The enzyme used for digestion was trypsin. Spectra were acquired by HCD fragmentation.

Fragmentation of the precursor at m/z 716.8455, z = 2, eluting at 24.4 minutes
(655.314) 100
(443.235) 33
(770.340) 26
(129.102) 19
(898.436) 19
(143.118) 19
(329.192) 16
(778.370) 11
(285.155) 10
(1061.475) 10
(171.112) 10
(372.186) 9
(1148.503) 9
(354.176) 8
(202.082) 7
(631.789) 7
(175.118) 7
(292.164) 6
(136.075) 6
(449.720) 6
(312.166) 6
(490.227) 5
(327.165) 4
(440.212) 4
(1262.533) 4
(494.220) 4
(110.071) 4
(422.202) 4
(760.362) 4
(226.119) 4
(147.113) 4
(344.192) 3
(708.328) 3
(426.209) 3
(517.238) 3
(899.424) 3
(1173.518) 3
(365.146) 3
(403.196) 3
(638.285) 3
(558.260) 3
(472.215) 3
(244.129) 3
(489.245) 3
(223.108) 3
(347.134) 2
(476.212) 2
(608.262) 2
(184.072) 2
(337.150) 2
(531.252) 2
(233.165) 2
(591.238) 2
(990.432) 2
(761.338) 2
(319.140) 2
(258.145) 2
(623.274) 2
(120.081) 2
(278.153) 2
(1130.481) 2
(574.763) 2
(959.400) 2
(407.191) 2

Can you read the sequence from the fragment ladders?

The precursor's neutral mass is 1431.676 Da, given m/z 716.8455 and charge 2+.

We read the y series from the C-terminus, starting from water plus a proton (19.018):
y1 175.118: +156.100 = R
y3 329.192: +154.074 = tentatively G + P, order unknown
y4 443.235: +114.043 = N
y5 558.260: +115.025 = D
y6 655.314: +97.054 = P
y7 770.340: +115.026 = D
y8 898.436: +128.096 = K
What is left from the last y ion to MH+: 534.25 = residues not identified by this step

b series | from N-terminus | start H+ (1.007):
b2 171.112: +170.105 = tentatively A + V, or G + L/I, order unknown
b3 285.155: +114.043 = N
b4 372.186: +87.031 = S
b? 778.370: +406.184 = residues not identified by this step

Given the precursor mass, the b ion at 372.186 and the y ion at 898.436 break bonds that are 163.07 apart: Y

These singly charged ions give only part of the sequence: [gap 170.105]NSYKDPDN[gap 154.074]R.

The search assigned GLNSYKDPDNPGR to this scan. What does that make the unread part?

GL accounts for the 170.105 gap (calc. 170.106).
PG accounts for the 154.074 gap (calc. 154.074).
The whole peptide comes to 1431.674 Da, against 1431.676 measured.

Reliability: 0.99
Identified fragments:
- y6, 655.31
- y4, 443.24
- y7, 770.34
- y8, 898.44
- a2, 143.12
- y3, 329.19
- b7, 778.37
- b3, 285.16
- b2, 171.11
- b4, 372.19
- b4-H2O, 354.18
- int. NS, 202.08
- y11^2+, 631.79
- y1, 175.12
- int. YK, 292.16
- immonium Y, 136.08
- y8^2+, 449.72
- y3-NH3, 312.17
- int. SYKD, 494.22
- b7-H2O, 760.36
- a4, 344.19
- p-NH3^2+, 708.33
- y4-NH3, 426.21
- b5-H2O, 517.24
- int. NSY, 365.15
- y6-NH3, 638.29
- y5, 558.26
- int. KD, 244.13
- int. NSY-H2O, 347.13
- int. NS-H2O, 184.07
- y9^2+, 531.25
- b7-NH3, 761.34
- y11-NH3^2+, 623.27
- y10^2+, 574.76
- int. YKD, 407.19